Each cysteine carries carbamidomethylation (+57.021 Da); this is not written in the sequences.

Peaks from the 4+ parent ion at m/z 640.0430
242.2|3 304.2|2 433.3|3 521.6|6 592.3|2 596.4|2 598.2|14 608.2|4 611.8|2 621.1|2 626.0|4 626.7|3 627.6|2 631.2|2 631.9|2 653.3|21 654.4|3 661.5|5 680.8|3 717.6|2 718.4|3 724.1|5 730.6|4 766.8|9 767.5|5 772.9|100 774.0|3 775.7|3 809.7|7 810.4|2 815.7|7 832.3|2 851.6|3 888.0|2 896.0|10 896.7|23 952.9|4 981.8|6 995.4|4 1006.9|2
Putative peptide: IQFEWAAHNN(deam)HNVNDIGYEER - doubtful / IQFEWAAHN(deam)NHNVNDIGYEER - doubtful / IQFEWAAHNNHN(deam)VNDIGYEER - doubtful
Same sequence; the site is what is uncertain.
Explained peaks for the first candidate: 242.2 [b2]; 304.2 [y2]; 433.3 [y3]; 596.4 [y4]; 598.2 [b10-H2O++ or b15+++]; 653.3 [y5]; 654.4 [y5 M+1]; 766.8 [y6]; 772.9 [y19+++]; 896.7 [b15++]; 981.8 [b17++]

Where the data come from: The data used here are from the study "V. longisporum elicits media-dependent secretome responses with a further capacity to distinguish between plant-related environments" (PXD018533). Species of origin: Verticillium longisporum. Supernatant proteins precipitated with TCA/acetone, separated by 12% SDS-PAGE, lanes cut into ten slices, in-gel trypsin digestion; C18 PepMap nano-LC with LTQ Velos Pro MS/MS; Proteome Discoverer Sequest/Mascot search, spectral counting. Recorded for this sample: strain: Vl43; material: culture supernatant (exoproteome); medium: simulated xylem medium; time: 4 days in test medium after 4 days pre-culture. Peptides were generated by digestion with trypsin. Fragmentation: CID; instrument: LTQ Orbitrap Velos. Expect fragment mass errors of up to 0.5 m/z.